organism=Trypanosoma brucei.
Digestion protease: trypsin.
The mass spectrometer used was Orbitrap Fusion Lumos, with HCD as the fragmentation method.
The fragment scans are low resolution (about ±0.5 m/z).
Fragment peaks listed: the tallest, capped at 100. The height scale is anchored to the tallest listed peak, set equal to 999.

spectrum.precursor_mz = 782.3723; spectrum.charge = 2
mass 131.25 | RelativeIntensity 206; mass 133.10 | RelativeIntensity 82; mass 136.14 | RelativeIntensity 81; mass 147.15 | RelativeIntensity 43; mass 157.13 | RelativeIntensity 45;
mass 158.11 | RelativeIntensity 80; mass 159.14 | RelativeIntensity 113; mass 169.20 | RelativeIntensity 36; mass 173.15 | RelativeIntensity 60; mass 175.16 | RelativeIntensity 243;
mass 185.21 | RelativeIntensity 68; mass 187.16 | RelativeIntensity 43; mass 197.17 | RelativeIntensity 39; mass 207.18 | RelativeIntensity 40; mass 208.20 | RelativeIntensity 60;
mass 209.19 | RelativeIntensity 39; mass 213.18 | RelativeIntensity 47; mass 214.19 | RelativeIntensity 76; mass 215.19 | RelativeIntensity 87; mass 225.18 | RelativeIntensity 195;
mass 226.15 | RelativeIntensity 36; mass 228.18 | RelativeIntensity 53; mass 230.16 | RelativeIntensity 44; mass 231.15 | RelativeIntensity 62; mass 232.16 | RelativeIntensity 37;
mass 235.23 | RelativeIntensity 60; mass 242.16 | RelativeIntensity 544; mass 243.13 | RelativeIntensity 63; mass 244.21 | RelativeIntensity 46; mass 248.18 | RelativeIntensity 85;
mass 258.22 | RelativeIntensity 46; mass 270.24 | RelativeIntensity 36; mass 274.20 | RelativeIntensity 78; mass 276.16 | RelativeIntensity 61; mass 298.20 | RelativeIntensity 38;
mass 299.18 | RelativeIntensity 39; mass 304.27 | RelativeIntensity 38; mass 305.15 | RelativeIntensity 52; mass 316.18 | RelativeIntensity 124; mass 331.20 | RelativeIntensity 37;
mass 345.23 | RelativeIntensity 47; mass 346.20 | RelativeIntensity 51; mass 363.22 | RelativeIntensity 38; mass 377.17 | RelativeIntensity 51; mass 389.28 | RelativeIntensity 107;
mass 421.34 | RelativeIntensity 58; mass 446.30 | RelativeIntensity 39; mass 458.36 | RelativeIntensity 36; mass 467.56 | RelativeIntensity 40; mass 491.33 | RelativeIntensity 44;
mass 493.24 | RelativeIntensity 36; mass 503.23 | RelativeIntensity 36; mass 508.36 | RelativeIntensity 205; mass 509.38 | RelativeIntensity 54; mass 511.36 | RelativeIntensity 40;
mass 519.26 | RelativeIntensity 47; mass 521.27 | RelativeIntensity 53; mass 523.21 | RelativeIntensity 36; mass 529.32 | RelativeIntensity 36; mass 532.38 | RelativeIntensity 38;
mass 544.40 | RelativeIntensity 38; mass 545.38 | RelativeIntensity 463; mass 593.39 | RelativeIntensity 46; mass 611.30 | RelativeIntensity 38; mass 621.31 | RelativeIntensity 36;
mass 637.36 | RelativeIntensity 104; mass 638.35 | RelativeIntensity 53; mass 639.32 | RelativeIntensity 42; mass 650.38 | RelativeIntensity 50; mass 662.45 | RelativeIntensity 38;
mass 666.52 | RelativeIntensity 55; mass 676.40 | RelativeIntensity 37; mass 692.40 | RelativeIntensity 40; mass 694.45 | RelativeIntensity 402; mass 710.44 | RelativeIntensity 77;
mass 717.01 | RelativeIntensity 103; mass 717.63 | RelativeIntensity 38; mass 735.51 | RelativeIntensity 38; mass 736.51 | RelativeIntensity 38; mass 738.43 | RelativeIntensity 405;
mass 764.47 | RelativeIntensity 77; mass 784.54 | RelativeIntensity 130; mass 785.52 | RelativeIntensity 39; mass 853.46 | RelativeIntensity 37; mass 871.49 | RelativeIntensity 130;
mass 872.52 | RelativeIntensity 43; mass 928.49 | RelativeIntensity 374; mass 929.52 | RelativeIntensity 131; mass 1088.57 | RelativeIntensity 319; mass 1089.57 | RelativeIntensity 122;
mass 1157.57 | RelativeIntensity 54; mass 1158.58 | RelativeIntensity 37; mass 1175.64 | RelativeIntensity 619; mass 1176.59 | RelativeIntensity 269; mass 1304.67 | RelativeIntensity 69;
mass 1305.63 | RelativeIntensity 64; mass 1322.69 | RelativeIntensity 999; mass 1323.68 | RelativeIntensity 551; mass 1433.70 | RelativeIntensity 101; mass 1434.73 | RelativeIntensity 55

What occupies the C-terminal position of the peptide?
The residue is arginine (R).

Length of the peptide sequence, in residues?
It contains 13 residues.

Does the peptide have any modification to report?
Yes. What should be reported: carbamidomethylation on C5.

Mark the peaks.
1322.69 = y11 | 1175.64 = y10 | 1323.68 = y11 isotope | 242.16 = b2 | 928.49 = y8 | 1088.57 = y9 | 1176.59 = y10 isotope | 175.16 = y1 | 508.36 = y4 | 225.18 = b2-NH3 | 929.52 = y8 isotope | 871.49 = y7 | 784.54 = y6 | 1089.57 = y9 isotope | 389.28 = b3 | 637.36 = y5 | 717.01 = y12-H2O++ | 1433.70 = y12-NH3 | 158.11 = y1-NH3 | 274.20 = y2 | 214.19 = a2 | 1304.67 = y11-H2O | 421.34 = y3 | 1434.73 = y12-NH3 isotope | 1157.57 = y10-H2O | 509.38 = y4 isotope | 638.35 = y5 isotope | 157.13 = y1-H2O | 491.33 = y4-NH3 | 872.52 = y7 isotope | 785.52 = y6 isotope | 676.40 = b6-NH3 | 853.46 = y7-H2O | 458.36 = b4-H2O

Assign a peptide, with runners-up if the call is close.
IQFSC[Carbamidomethyl]GSFESFVR (almost certain, 99%)

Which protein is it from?
Uncharacterized protein (Tb07.26A24.90, Q57XA7), residues 87 to 99.